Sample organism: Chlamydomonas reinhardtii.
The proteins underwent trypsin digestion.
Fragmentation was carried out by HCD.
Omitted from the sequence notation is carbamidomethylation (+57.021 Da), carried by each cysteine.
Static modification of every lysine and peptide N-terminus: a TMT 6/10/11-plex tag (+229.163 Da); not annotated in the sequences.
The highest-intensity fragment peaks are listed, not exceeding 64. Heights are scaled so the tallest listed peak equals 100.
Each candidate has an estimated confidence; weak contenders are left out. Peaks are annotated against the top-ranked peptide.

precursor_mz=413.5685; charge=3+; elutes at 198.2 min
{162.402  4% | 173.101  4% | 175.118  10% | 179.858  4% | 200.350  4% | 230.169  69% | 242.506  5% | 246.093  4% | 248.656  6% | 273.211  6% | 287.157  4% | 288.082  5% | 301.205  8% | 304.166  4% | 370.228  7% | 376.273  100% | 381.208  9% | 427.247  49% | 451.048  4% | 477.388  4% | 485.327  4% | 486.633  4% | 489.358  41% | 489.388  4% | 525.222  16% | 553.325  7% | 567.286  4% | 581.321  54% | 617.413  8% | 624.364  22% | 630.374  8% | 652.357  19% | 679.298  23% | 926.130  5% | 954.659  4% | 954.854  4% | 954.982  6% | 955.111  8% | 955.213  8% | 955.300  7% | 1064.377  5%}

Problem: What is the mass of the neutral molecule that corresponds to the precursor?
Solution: 1237.684 Da, obtained as 3 × (m/z − 1.00728).

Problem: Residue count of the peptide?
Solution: Its length is 8 residues.

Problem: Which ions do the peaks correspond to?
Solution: 230.17 [tag ion], 273.21 [a1], 301.21 [b1], 370.23 [b2-98], 376.27 [y1], 427.25 [b3-98], 489.36 [y2], 525.22 [b3], 581.32 [b5-98], 617.41 [y4], 652.36 [b6-98], 679.30 [b5]

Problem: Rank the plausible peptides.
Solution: AS[Phospho]GPGALK
Chance of being right: 99%

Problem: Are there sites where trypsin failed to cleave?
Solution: Count: 0.

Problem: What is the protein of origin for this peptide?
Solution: TmcB/TmcC TPR repeats domain-containing protein (CHLRE_01g004157v5, A0A2K3E4W9), residues 1670 to 1677.

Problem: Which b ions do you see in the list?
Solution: b1, b3 and b5.

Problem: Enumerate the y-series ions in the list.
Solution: y1, y2 and y4.